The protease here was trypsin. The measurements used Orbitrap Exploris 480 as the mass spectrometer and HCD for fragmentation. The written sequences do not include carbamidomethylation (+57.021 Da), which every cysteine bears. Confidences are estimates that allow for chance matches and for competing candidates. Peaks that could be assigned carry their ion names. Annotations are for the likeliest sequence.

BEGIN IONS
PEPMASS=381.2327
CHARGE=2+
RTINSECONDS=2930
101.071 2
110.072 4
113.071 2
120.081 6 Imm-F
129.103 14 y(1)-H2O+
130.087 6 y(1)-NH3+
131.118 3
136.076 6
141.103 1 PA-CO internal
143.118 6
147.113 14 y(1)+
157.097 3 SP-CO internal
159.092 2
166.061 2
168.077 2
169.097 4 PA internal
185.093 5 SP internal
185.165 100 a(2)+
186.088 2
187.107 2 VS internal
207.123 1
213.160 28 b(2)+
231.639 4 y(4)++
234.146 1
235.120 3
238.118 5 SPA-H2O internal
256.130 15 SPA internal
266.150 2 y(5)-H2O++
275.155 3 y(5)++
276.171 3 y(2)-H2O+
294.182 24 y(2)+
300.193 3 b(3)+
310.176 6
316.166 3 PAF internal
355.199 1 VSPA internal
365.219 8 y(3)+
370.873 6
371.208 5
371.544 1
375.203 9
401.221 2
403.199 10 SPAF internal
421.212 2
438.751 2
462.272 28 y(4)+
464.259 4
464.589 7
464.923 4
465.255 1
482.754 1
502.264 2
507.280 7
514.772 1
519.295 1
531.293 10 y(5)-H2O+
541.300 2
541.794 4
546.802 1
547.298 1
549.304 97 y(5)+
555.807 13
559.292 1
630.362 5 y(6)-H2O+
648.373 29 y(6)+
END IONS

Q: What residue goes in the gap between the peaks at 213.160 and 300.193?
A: Taking the difference yields 87.033, in agreement with serine (S), residue mass 87.032.

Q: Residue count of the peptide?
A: Residue count: 7.

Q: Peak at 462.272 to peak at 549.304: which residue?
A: The match is serine (S): gap 87.032, residue mass 87.032.

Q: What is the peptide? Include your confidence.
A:
- LVSPAFK (0.99)

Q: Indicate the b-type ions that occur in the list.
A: b2 and b3.

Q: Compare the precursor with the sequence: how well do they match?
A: Taking 381.2314 as the calculated m/z, the error equals +3.3 ppm.

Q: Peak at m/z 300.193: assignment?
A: m/z 300.193 is identified as b(3)+, representing the first 3 residues (LVS), charge 1+.